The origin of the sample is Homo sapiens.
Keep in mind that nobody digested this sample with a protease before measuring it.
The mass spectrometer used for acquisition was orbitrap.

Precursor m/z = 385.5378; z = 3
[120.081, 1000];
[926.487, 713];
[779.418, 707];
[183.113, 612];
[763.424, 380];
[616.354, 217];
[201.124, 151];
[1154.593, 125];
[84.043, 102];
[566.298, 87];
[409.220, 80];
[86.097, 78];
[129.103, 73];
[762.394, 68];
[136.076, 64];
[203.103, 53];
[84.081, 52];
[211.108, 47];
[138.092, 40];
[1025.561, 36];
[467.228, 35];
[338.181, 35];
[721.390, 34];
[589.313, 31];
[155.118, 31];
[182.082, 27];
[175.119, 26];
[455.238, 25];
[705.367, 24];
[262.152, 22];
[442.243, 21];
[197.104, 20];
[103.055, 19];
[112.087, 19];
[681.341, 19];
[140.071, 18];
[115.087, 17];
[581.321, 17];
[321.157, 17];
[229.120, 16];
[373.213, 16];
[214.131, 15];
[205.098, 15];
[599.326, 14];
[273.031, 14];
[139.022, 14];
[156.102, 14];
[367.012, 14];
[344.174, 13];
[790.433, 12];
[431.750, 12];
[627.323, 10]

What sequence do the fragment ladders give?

With a charge of 3+, the precursor at m/z 385.5378 amounts to 1153.592 Da as a neutral molecule.

y series, C-terminal end first, starting from the mass of water plus a proton (19.018):
y1 182.082: +163.064 = Y
y2 338.181: +156.099 = R
y3 467.228: +129.047 = E
y4 566.298: +99.070 = V
y6 779.418: +213.120 = a gap that may be G + R, or N + V (this step gives no order)
y7 926.487: +147.069 = F
y8 1025.561: +99.074 = V
From the last y ion to the whole peptide (MH+): 129.04 = E

For the b series, read from the N-terminus and start from a proton (1.007):
b2 229.120: +228.113 = a gap that may be D + L/I, or E + V, or M + P (this step gives no order)
b ion 589.313: +360.193 = residues not identified by this step

Result: EVF[gap 213.120]VERY, incomplete where a mass is shown.

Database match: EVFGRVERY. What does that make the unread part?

Gap 213.120 -> GR (213.123)
Its calculated mass is 1153.588 Da, and the precursor gives 1153.592.

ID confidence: 99%
Marked peaks:
84.043 E-18 immonium
112.087 R-17 immonium
120.081 F immonium
136.076 Y immonium
182.082 y1
201.124 a2
205.098 internal-FG
211.108 b2-18
214.131 internal-GR
229.120 b2
321.157 y2-17
338.181 y2
409.220 b7^2+
442.243 internal-GRVE
455.238 y7-17^2+
467.228 y3
566.298 y4
589.313 b5
705.367 y5-17
762.394 y6-17
779.418 y6
926.487 y7
1025.561 y8